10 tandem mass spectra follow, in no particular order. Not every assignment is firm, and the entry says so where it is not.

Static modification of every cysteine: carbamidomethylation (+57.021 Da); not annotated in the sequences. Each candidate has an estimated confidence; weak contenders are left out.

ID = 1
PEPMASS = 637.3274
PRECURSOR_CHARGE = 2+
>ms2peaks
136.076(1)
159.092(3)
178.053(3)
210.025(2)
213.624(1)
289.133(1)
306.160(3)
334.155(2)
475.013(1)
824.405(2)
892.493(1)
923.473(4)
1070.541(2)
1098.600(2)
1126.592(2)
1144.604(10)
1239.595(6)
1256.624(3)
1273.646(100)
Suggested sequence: WFVFRRYAE
How sure: fairly confident, 90%
Modified residues: none
Calculated mass: 1272.6404 Da
Intensity explained: 81%
Observed mass: 1272.640 Da
Order taken from the database: W1-F2, V3-R6, Y7-A8
Explained peaks:
136.076 → imm Y
159.092 → imm W
306.160 → a2
334.155 → b2
824.405 → y6-17
892.493 → b6
923.473 → y7-17
1070.541 → y8-17
1098.600 → a8
1126.592 → b8
1273.646 → prec

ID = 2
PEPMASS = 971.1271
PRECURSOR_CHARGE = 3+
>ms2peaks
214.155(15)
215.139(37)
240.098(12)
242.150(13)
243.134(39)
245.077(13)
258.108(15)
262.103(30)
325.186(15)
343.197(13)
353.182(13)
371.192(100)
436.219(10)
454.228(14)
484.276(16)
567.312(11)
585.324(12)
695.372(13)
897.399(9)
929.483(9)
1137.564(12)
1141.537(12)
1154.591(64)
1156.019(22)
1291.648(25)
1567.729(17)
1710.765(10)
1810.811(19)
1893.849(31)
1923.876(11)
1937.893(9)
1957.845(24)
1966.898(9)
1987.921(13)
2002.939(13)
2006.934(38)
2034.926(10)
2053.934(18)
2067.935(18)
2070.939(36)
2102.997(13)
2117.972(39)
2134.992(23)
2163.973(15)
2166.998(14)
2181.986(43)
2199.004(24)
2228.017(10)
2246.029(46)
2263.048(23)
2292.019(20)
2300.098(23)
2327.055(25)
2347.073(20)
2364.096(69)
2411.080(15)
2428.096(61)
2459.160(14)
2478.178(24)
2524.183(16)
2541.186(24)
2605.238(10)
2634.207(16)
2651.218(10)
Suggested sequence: LEQLTQQLM[+15.9949]QDM[+15.9949]EHPQRQNVAVNE
How sure: confident, 99%
Modified residues: oxidation on M9 and oxidation on M12
Calculated mass: 2910.3600 Da
Intensity explained: 65%
Observed mass: 2910.359 Da
Order taken from the database: L1-E2, Q10-D11, M12-E13, P15-Q16, R17-V22, N23-E24
Explained peaks:
214.155 → internal QL-28
215.139 → a2
240.098 → internal EQ-18
242.150 → internal QL
243.134 → b2
245.077 → y2-17
258.108 → internal EQ
262.103 → y2
343.197 → a3
353.182 → b3-18
371.192 → b3
484.276 → b4
567.312 → b5-18
585.324 → b5
695.372 → b6-18
897.399 → y15-17^2
929.483 → y8
1137.564 → y10-17
1154.591 → y10
1291.648 → y11
1567.729 → y13
1810.811 → y15
1893.849 → y16-64
1957.845 → y16
2006.934 → y17-64
2070.939 → y17
2134.992 → y18-64
2199.004 → y18
2263.048 → y19-64
2327.055 → y19
2364.096 → y20-64
2411.080 → y20-17
2428.096 → y20
2541.186 → y21
2605.238 → y22-64
2651.218 → y22-18

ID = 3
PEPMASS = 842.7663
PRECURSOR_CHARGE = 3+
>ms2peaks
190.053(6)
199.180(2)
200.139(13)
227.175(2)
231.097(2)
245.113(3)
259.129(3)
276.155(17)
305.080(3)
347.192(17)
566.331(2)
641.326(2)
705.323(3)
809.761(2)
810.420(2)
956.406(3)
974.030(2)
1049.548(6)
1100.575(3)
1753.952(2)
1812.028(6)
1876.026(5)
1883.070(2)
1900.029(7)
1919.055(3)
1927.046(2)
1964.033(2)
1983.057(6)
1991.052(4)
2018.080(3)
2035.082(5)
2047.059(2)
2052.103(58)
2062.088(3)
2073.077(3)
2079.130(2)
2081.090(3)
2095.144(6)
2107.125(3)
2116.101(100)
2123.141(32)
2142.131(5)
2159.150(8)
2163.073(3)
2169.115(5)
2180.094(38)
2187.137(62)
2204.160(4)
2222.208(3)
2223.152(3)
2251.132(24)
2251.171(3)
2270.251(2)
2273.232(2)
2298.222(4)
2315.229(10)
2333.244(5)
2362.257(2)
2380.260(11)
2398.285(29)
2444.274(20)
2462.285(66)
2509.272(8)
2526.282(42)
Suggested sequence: [+42.0106]-M[+15.9949]DVFLM[+15.9949]IRRHKTTIFTDAKE
How sure: fairly confident, 90%
Modified residues: acetylation on the N-terminus, oxidation on M1 and oxidation on M6
Calculated mass: 2525.2771 Da
Intensity explained: 52%
Observed mass: 2525.277 Da
Order taken from the database: F4-F15, T16-D17, K19-E20
Explained peaks:
190.053 → b1
259.129 → y2-17
276.155 → y2
305.080 → b2
347.192 → y3
1900.029 → b15-64
1964.033 → b15
2047.059 → b16-18
2116.101 → b17-64
2123.141 → y17
2163.073 → b17-17
2180.094 → b17
2187.137 → b18-64
2222.208 → y18
2223.152 → a18
2251.132 → b18
2273.232 → y19-64
2315.229 → b19-64
2526.282 → prec

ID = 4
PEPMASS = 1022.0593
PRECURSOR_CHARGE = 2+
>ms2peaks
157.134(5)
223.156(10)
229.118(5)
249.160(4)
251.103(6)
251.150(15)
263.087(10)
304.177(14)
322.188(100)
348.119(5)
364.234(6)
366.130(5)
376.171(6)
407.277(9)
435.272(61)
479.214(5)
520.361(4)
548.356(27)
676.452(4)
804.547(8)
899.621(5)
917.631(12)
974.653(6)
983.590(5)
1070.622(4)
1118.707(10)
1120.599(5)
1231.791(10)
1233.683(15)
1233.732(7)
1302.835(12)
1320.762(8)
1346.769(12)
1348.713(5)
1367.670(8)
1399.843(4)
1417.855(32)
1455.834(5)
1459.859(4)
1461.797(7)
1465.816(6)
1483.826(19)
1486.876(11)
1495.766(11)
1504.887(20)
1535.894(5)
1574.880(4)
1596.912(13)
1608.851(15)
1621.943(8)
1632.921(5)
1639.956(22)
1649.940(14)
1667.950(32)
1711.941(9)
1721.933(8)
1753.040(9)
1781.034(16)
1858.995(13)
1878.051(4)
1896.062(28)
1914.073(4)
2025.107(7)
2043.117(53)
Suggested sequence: AIHIIKKLGGSLADSYLDE
How sure: confident, 99%
Modified residues: none
Calculated mass: 2042.1048 Da
Intensity explained: 81%
Observed mass: 2042.104 Da
Order taken from the database: A1-I2, G10-S11
Explained peaks:
157.134 → a2
223.156 → internal IH-28
229.118 → internal LD
251.103 → internal SY
251.150 → internal IH
263.087 → y2
304.177 → b3-18
322.188 → b3
348.119 → internal DSY-18
364.234 → internal IHI
366.130 → internal DSY
376.171 → y3
407.277 → a4
435.272 → b4
479.214 → internal DSYL
520.361 → a5
548.356 → b5
676.452 → b6
804.547 → b7
899.621 → b8-18
917.631 → b8
974.653 → b9
1118.707 → b11
1231.791 → b12
1302.835 → b13
1367.670 → y13
1399.843 → b14-18
1417.855 → b14
1486.876 → b15-18
1495.766 → y14
1504.887 → b15
1608.851 → y15
1639.956 → a16
1649.940 → b16-18
1667.950 → b16
1721.933 → y16
1753.040 → a17
1781.034 → b17
1858.995 → y17
1878.051 → b18-18
1896.062 → b18
2043.117 → prec

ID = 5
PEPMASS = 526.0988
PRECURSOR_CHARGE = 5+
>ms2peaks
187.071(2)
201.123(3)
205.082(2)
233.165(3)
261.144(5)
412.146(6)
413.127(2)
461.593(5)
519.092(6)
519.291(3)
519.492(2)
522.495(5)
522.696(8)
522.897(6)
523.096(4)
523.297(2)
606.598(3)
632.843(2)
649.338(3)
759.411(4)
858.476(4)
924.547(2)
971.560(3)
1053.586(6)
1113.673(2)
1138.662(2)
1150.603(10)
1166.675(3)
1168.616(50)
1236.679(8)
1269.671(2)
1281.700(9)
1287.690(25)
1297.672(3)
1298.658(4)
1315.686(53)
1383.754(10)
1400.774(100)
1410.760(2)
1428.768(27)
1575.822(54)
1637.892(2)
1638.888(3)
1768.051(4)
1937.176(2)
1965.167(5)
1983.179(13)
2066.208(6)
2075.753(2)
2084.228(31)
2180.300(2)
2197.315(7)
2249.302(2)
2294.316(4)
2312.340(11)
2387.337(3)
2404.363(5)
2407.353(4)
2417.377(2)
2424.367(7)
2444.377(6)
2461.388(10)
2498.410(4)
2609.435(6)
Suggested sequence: QGEDITSKKDRGVLKIVKRVGNGE
How sure: fairly confident, 90%
Modified residues: none
Calculated mass: 2625.4562 Da
Intensity explained: 27%
Observed mass: 2625.458 Da
Order taken from the database: G2-E3, S7-K8, K9-K15, K18-N22, G23-E24
Explained peaks:
187.071 → y2-18
205.082 → y2
412.146 → b4-18
413.127 → b4-17
522.495 → prec-18^5
522.696 → prec-17^5
522.897 → prec-17^5 13C
523.096 → prec-17^5 13C2
523.297 → prec-17^5 13C3
759.411 → y7
858.476 → y8
971.560 → y9
1637.892 → b15-18
1638.888 → b15-17
1768.051 → y16
1965.167 → y18-18
1983.179 → y18
2066.208 → y19-18
2084.228 → y19
2180.300 → y20-17
2197.315 → y20
2294.316 → y21-18
2312.340 → y21
2404.363 → b22-18
2424.367 → y22-17
2461.388 → b23-18
2498.410 → y23

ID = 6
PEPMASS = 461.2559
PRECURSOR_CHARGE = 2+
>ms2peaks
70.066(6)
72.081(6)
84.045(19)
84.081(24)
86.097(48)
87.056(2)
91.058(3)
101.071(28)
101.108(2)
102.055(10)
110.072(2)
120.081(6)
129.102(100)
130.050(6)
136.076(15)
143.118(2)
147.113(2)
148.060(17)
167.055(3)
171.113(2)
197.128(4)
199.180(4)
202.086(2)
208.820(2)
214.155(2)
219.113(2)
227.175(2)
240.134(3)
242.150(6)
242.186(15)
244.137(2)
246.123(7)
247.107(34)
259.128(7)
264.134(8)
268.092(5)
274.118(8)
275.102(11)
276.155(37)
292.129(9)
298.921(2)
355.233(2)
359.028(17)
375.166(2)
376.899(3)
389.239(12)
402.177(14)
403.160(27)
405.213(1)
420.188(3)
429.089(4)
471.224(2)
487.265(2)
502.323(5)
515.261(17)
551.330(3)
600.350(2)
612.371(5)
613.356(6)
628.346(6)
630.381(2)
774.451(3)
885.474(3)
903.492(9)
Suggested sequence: QYQILKE
How sure: confident, 99%
Modified residues: none
Calculated mass: 920.4967 Da
Intensity explained: 61%
Observed mass: 920.497 Da
Order taken from the database: Q1-Y2
Explained peaks:
84.045 → imm E-18
84.081 → imm K-17
86.097 → imm L/I
101.071 → a1
101.108 → imm K
102.055 → imm E
130.050 → y1-18
136.076 → imm Y
148.060 → y1
199.180 → internal IL-28
214.155 → internal QI-28
227.175 → internal IL
242.150 → internal QI
242.186 → internal LK
259.128 → y2-17
264.134 → a2
274.118 → b2-18
275.102 → b2-17
276.155 → y2
292.129 → b2
355.233 → internal QIL
389.239 → y3
402.177 → b3-18
403.160 → b3-17
405.213 → internal YQI
420.188 → b3
502.323 → y4
515.261 → b4-18
612.371 → y5-18
613.356 → y5-17
628.346 → b5-18
630.381 → y5
774.451 → b6

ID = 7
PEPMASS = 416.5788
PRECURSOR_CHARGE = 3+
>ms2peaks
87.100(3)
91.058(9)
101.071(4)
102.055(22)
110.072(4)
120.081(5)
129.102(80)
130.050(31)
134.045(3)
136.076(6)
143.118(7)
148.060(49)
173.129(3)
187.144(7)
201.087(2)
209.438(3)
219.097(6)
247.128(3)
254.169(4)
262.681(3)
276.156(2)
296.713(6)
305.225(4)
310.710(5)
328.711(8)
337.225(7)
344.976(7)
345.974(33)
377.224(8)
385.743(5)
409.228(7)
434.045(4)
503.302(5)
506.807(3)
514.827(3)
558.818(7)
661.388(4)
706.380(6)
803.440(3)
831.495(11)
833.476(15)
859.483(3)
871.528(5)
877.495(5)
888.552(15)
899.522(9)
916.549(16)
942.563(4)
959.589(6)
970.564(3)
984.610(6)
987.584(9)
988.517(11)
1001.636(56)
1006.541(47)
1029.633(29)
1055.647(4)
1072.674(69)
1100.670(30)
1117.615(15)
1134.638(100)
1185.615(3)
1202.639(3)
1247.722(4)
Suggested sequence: LKQRARYLAE
How sure: confident, 99%
Modified residues: none
Calculated mass: 1246.7146 Da
Intensity explained: 61%
Observed mass: 1246.715 Da
Order taken from the database: Q3-Y7
Explained peaks:
101.071 → imm Q
102.055 → imm E
130.050 → y1-18
136.076 → imm Y
148.060 → y1
201.087 → y2-18
219.097 → y2
506.807 → b8-17^2
558.818 → y9-18^2
888.552 → a7
899.522 → b7-17
916.549 → b7
1001.636 → a8
1006.541 → y8
1029.633 → b8
1072.674 → a9
1100.670 → b9
1117.615 → y9-17
1134.638 → y9
1247.722 → prec

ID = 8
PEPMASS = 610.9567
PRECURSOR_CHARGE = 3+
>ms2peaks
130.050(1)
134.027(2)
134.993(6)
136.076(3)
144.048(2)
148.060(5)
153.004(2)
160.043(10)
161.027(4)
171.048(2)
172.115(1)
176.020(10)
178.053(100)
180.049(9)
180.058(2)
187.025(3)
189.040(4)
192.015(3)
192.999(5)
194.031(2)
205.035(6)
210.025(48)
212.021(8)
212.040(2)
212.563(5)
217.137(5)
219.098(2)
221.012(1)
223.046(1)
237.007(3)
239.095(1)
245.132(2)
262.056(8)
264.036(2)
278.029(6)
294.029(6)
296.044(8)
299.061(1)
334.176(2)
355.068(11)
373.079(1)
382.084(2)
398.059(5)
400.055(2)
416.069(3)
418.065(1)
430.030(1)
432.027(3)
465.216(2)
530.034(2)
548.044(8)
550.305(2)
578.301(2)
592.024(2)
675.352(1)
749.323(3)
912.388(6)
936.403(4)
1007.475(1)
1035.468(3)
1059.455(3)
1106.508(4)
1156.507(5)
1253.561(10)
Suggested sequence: MLYGLPPFYCRDVAE
How sure: fairly confident, 90%
Modified residues: only the fixed ones
Calculated mass: 1829.8481 Da
Intensity explained: 14%
Observed mass: 1829.848 Da
Order taken from the database: M1-L2, Y3-G4, C10-V13
Explained peaks:
130.050 → y1-18
136.076 → imm Y
148.060 → y1
217.137 → a2
219.098 → y2
245.132 → b2
465.216 → b4
550.305 → a5
578.301 → b5
675.352 → b6
749.323 → y6
912.388 → y7
1059.455 → y8
1156.507 → y9
1253.561 → y10

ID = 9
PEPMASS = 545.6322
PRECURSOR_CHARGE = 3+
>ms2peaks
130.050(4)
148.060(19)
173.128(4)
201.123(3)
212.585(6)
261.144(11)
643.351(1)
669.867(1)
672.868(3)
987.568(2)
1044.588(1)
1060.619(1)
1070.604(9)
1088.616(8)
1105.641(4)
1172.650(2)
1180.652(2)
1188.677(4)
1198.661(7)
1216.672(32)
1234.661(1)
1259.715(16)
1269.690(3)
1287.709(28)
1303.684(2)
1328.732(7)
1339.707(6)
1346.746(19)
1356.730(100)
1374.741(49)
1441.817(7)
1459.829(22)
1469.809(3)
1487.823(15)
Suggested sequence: RAKRTLSSSTQASIE
How sure: tentative, 45%
Not ruled out: RAKRTLSSSTQASLE (tentative, 45%)
The I/L forms fit the peaks equally well.
Observed mass: 1633.875 Da
Explained peaks (first sequence):
130.050 → y1-18
148.060 → y1
173.128 → internal LS-28
201.123 → internal LS
261.144 → y2
987.568 → b9
1060.619 → a10
1070.604 → b10-18
1088.616 → b10
1188.677 → a11
1198.661 → b11-18
1216.672 → b11
1259.715 → a12
1269.690 → b12-18
1287.709 → b12
1346.746 → a13
1356.730 → b13-18
1374.741 → b13
1459.829 → a14
1469.809 → b14-18
1487.823 → b14

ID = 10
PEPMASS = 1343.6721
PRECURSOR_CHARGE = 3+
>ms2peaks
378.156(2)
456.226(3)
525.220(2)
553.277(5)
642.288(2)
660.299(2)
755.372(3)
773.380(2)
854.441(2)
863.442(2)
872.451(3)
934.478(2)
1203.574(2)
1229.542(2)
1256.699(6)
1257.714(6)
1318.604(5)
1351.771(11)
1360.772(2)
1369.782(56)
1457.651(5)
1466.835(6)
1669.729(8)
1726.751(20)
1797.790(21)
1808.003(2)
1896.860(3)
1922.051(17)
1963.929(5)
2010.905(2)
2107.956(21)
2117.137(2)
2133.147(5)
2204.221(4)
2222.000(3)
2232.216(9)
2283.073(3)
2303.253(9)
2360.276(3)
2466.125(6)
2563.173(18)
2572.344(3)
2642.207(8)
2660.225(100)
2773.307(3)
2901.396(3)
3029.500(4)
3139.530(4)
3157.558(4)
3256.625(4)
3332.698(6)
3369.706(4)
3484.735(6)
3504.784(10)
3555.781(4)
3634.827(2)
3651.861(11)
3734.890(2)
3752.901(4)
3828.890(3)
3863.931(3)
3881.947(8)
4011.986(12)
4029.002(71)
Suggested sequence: SLSWADLVQKKIPPPFNPNVAGPDDIRNFDTAFTEE
How sure: confident, 99%
Modified residues: none
Calculated mass: 4027.9956 Da
Intensity explained: 93%
Observed mass: 4027.994 Da
Order taken from the database: S1-L2, S3-W4, P15-F16, P23-D24, D25-I26, R27-D30, T31-A32
Explained peaks:
456.226 → b4-18
525.220 → y4
553.277 → internal PPPFN
642.288 → b6-18
660.299 → b6
755.372 → b7-18
773.380 → b7
854.441 → b8-18
872.451 → b8
1229.542 → y10
1256.699 → b11
1351.771 → b12-18
1369.782 → b12
1457.651 → y12
1466.835 → b13
1669.729 → y14
1726.751 → y15
1797.790 → y16
1808.003 → b16
1896.860 → y17
1922.051 → b17
2010.905 → y18
2107.956 → y19
2133.147 → b19
2204.221 → a20
2222.000 → y20
2232.216 → b20
2303.253 → b21
2360.276 → b22
2466.125 → y22
2563.173 → y23
2572.344 → b24
2642.207 → y24-18
2660.225 → y24
2773.307 → y25
2901.396 → y26
3029.500 → y27
3139.530 → y28-18
3157.558 → y28
3256.625 → y29
3332.698 → b30
3369.706 → y30
3484.735 → y31
3504.784 → b32
3555.781 → y32
3634.827 → b33-17
3651.861 → b33
3734.890 → b34-18
3752.901 → b34
3828.890 → y34
3863.931 → b35-18
3881.947 → b35
4029.002 → prec

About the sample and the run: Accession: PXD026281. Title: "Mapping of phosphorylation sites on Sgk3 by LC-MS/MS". Derived from Homo sapiens. Cleaved with Glu-C. Data acquired on Q Exactive. Charge deconvolution was applied to those fragments whose charge was readable.